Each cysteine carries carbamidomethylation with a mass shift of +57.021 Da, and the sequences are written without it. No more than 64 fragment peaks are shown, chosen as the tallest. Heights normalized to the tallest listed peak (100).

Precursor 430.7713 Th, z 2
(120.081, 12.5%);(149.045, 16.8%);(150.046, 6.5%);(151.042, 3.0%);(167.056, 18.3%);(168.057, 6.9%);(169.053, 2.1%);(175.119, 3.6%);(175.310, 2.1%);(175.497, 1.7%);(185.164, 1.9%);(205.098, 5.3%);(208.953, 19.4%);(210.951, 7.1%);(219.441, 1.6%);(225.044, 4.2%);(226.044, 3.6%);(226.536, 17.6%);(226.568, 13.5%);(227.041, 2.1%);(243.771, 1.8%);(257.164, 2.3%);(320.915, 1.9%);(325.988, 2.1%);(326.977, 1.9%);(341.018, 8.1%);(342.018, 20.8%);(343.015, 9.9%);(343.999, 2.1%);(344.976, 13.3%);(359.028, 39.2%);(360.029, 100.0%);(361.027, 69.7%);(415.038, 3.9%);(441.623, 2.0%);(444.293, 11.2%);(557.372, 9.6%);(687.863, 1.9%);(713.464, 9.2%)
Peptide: FGVLGLVR
Assignment confidence: fairly high, 90%
Mods: none
Molecular formula: C41H69N11O9
Theoretical neutral mass: 859.5280 Da
Precursor error: +0.1 ppm
Matched intensity: 12%
Backbone bonds with an ion: 5 of 7
Protein match: NAD-binding protein (FOMPIDRAFT_55339, S8DT73)
Protein positions: 153-160
Observed mass: 859.528 Da
Fragment ions: 120.081 (immonium F) | 175.119 (y1) | 205.098 (b2) | 257.164 (y2-NH3) | 444.293 (y4) | 557.372 (y5) | 713.464 (y7)

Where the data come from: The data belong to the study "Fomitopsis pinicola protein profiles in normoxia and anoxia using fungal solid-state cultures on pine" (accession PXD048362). Origin (species): Fomitopsis pinicola. The digest was prepared with trypsin. The mass spectrometer used for acquisition was Orbitrap Exploris 480.